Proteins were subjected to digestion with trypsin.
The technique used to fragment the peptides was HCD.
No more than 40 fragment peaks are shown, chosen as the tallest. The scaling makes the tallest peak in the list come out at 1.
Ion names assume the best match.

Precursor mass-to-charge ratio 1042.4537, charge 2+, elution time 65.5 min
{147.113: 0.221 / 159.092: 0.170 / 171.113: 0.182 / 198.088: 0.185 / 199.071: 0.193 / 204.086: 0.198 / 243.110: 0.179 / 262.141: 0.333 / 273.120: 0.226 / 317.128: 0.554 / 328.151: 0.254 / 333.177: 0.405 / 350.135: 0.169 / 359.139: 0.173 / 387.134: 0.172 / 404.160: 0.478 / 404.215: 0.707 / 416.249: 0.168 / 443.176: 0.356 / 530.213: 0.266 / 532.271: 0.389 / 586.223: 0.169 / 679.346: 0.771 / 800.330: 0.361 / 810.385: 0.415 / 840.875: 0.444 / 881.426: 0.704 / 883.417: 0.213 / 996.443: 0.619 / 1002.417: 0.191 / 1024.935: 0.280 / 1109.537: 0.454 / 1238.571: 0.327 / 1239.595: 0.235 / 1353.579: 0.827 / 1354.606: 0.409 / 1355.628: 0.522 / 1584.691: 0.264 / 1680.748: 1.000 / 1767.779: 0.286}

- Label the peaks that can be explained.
    147.113 y1 +K
  262.141 y2 +D
  333.177 y3 +A
  404.215 y4 +A
  532.271 y5 +Q
  679.346 y6 +F
  810.385 y7 +M
  881.426 y8 +A
  996.443 y9 +D
  1109.537 y10 +L
  1238.571 y11 +E
  1680.748 y15
  840.875 y15^2
  1767.779 y16 +S
  317.128 b3 +MGQ
  404.160 b4 +S
  387.134 b4-NH3
  273.120 GQS internal
  328.151 PTE internal
  443.176 PTED internal

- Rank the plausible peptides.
  * MGQSPTEDELDAMFQAADK - confident, 99%

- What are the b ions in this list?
  b3 and b4.